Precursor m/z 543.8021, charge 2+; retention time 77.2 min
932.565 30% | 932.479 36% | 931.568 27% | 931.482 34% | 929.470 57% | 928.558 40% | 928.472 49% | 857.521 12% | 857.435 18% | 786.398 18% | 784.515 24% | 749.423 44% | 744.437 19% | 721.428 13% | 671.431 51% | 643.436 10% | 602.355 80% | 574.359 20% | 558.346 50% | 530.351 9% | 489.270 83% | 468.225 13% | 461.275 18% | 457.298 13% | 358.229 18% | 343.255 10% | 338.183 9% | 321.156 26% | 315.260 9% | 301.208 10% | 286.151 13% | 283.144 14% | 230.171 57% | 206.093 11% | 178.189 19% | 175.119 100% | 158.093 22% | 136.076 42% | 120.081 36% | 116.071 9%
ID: [TMT6plex]-AGMIFYR, firm
Chemical formula: C48[13C]4H80N11[15N]O11S; Calculated monoisotopic mass: 1085.5895 Da; Bonds covered: 6 of 6; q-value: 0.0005; From protein: Serine hydroxymethyltransferase, cytosolic (SHMT1, P34896); Protein positions: 264-270; Neutral mass: 1085.590 Da; Order not fixed by the main ion series: none
Peak labels:
| m/z | ion |
|---|---|
| 175.119 | y1 |
| 489.270 | b3 |
| 602.355 | b4 |
| 230.171 | intact tag |
| 749.423 | b5 |
| 136.076 | imm Y |
| 120.081 | imm F |
| 321.156 | y2-NH3 |
| 158.093 | y1-NH3 |
| 574.359 | a4 |
| 786.398 | y6 |
| 358.229 | b2 |
| 461.275 | a3 |
| 468.225 | y3-NH3 |
| 721.428 | a5 |
| 301.208 | b1 |
| 338.183 | y2 |

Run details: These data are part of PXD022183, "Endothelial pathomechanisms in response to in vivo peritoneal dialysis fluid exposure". Sample source (organism): Homo sapiens. The study examines how exposure to conventional glucose-based peritoneal dialysis fluid changes the proteome of peritoneal vascular endothelium. Omental arterioles were micro-dissected from biopsies of children on peritoneal dialysis and of age-matched controls with normal renal function, then compared by TMT multiplexed proteomics; a parallel in vitro endothelial cell model tested dialysis fluid with and without alanyl-glutamine. The proteins had been digested by trypsin. Instrument and fragmentation method: Q Exactive, HCD.